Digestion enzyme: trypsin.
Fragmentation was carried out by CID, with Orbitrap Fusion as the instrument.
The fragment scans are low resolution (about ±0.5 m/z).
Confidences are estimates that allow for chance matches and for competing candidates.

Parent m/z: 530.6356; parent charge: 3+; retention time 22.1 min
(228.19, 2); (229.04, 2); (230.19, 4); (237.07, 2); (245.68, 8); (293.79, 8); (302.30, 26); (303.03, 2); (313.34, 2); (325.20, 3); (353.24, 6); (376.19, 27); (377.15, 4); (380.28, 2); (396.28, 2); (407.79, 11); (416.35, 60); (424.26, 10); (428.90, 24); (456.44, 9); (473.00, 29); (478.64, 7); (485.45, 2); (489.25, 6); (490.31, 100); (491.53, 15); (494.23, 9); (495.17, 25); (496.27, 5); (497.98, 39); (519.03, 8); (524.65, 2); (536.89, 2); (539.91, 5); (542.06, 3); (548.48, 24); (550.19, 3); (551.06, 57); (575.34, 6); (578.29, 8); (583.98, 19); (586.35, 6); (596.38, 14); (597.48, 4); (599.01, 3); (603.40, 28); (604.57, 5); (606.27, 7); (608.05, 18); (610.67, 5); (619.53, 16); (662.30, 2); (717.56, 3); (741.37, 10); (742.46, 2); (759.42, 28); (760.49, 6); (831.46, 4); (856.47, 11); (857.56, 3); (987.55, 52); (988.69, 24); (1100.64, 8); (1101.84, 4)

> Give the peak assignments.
[(376.19, "y1"), (490.31, "y2"), (245.68, "y2²⁺"), (603.40, "y3"), (302.30, "y3²⁺"), (831.46, "y5"), (416.35, "y5²⁺"), (497.98, "y6²⁺"), (548.48, "y7²⁺"), (583.98, "y8²⁺"), (619.53, "y9²⁺"), (353.24, "b4"), (424.26, "b5"), (495.17, "b6"), (596.38, "b7"), (759.42, "b8"), (856.47, "b9"), (428.90, "b9²⁺"), (987.55, "b10"), (494.23, "b10²⁺"), (1100.64, "b11"), (551.06, "b11²⁺"), (608.05, "b12²⁺"), (586.35, "y3-NH3"), (578.29, "b7-H2O"), (741.37, "b8-H2O"), (325.20, "a4"), (396.28, "a5"), (377.15, "y1 iso1"), (496.27, "b6 iso1"), (597.48, "b7 iso1"), (604.57, "y3 iso1"), (742.46, "b8-H2O iso1"), (760.49, "b8 iso1"), (857.56, "b9 iso1"), (988.69, "b10 iso1"), (1101.84, "b11 iso1")]

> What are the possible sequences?
  VGPVAATYPMLNK[TMT6plex] (prob. 99%)

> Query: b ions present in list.
b4, b5, b6, b7, b8, b9, b10, b11 and b12.